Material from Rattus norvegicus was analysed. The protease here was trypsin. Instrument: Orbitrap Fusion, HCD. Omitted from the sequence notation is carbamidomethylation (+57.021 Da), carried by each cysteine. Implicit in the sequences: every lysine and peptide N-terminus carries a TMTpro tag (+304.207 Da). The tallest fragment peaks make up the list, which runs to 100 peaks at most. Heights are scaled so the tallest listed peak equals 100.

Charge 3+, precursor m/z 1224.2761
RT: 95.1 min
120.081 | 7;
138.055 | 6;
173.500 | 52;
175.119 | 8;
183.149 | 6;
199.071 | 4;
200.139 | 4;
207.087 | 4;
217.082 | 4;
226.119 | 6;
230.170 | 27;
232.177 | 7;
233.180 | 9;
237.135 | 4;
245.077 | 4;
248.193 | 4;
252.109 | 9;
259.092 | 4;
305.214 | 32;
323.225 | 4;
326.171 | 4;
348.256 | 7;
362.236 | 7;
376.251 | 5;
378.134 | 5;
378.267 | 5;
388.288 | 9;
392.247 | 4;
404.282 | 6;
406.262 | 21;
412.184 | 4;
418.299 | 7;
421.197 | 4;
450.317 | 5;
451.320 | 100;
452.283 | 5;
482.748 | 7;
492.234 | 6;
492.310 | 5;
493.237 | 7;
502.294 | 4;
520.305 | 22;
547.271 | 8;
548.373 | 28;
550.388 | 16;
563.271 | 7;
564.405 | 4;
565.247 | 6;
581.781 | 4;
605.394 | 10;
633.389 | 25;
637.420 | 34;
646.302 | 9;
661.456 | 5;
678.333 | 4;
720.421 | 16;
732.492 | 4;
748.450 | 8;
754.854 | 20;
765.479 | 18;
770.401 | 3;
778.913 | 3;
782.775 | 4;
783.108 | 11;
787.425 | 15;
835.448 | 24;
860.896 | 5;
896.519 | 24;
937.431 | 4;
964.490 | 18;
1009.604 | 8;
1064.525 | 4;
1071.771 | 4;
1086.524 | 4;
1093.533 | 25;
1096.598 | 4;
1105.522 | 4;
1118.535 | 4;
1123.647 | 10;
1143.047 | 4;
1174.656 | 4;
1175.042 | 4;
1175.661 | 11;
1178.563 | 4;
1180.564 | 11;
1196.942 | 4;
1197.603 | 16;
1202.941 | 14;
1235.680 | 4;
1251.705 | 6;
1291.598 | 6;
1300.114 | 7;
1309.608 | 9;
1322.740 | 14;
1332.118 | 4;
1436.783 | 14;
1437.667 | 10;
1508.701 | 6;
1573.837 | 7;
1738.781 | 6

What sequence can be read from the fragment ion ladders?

The precursor is at m/z 1224.2761, its charge is 3+, and its neutral mass is 3669.806 Da.

y ions: C-terminus first, starting mass water plus a proton (19.018):
y1 451.320: +432.302 = K(+304.21)
y2 550.388: +99.068 = V
y3 637.420: +87.032 = S
y4 765.479: +128.059 = Q
y5 896.519: +131.040 = M
y6 1009.604: +113.085 = L/I
y7 1123.647: +114.043 = N
y8 1251.705: +128.058 = Q
y9 1322.740: +71.035 = A
y10 1436.783: +114.043 = N
y11 1573.837: +137.054 = H
Remaining mass between the last y ion and MH+: 2096.98 = an open gap

b series, reading in from the N-terminus, initial value a proton (1.007):
b1 406.262: +405.255 = T with the terminal +304.21
b2 520.305: +114.043 = N
b3 633.389: +113.084 = L/I
b4 720.421: +87.032 = S
b5 835.448: +115.027 = D
b6 964.490: +129.042 = E
b7 1093.533: +129.043 = E
b8 1180.564: +87.031 = S
b9 1309.608: +129.044 = E
b10 1437.667: +128.059 = Q
b11 1508.701: +71.034 = A
b13 1738.781: +230.080 = a gap that could be E + T

From b 1738.781, y 1573.837 and the neutral mass: 359.20 = an open gap

These singly charged ions give only part of the sequence: TNLSDEESEQA[gap 230.080][gap 359.20]HNAQNLMQSVK. Read L as L or I.

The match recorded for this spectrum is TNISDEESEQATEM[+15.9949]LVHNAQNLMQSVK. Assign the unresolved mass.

230.080: TE, 230.090 by calculation
359.20: M[+15.9949]LV, 359.188 by calculation
Its calculated mass is 3669.811 Da, and the precursor gives 3669.806.

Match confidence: 99%
Marked peaks: 451.320: y1, 637.420: y3, 305.214: whole tag, 1093.533: b7, 633.389: b3, 835.448: b5, 896.519: y5, 520.305: b2, 406.262: b1, 765.479: y4, 964.490: b6, 720.421: b4, 550.388: y2, 787.425: y11++, 1322.740: y9, 1436.783: y10, 1202.941: precursor-CH4SO+++, 1180.564: b8, 605.394: a3, 1437.667: b10, 1123.647: y7, 1309.608: b9, 252.109: internal HN, 748.450: y4-NH3, 1009.604: y6, 1573.837: y11, 1251.705: y8, 1291.598: b9-H2O, 1508.701: b11, 1738.781: b13, 378.267: a1, 378.134: internal TEM[+15.9949], 492.310: a2, 199.071: internal ES-H2O, 1175.042: b18++, 237.135: internal VH, 502.294: b2-H2O, 245.077: internal DE, 259.092: internal EE, 217.082: internal ES, 778.913: y11-NH3++